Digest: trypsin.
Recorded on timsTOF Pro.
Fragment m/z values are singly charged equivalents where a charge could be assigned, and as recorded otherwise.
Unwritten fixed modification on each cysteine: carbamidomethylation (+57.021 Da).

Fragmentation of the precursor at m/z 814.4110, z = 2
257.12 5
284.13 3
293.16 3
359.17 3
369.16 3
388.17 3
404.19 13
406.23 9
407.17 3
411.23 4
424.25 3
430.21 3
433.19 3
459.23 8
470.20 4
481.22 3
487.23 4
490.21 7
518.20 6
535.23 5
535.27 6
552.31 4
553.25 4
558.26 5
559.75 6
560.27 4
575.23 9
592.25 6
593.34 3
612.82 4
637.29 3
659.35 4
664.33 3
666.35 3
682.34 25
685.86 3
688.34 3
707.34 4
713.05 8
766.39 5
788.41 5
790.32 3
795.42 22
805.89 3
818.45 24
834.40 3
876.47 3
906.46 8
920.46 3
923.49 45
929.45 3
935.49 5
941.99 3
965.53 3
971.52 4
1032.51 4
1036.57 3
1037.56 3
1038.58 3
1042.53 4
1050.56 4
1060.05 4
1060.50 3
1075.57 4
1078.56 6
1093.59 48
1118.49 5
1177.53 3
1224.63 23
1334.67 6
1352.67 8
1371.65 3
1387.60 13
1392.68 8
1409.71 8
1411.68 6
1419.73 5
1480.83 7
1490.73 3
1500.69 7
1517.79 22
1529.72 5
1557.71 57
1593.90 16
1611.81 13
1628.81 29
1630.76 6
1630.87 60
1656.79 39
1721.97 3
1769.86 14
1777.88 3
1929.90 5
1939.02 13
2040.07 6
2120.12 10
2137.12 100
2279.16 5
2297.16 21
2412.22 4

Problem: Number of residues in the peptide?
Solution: 15 amino acid residues.

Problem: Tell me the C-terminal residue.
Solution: Residue: lysine (K).

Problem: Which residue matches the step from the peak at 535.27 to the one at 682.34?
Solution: The match is phenylalanine (F): gap 147.07, residue mass 147.07.

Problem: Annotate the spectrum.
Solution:
406.23	y4
535.27	y5
682.34	y6
795.42	y7
923.49	y8
1036.57	y9
1093.59	y10
1224.63	y11
612.82	y11²⁺
1352.67	y12
1409.71	y13
404.19	b4
535.23	b5
592.25	b6
664.33	y6-H2O
906.46	y8-NH3
1075.57	y10-H2O
1334.67	y12-H2O
518.20	b5-NH3
575.23	b6-NH3
929.45	b9-NH3
1392.68	b13-H2O
805.89	precursor-NH3²⁺
388.17	int(AGQM)
430.21	int(QMGI)

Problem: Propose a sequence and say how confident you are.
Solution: FAGQMGIQLFETSAK
Estimated confidence: 0.99

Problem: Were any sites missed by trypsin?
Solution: Count: 0.

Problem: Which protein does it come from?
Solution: Ras-related protein Rab-35 (RAB35, Q15286), residues 138 to 152.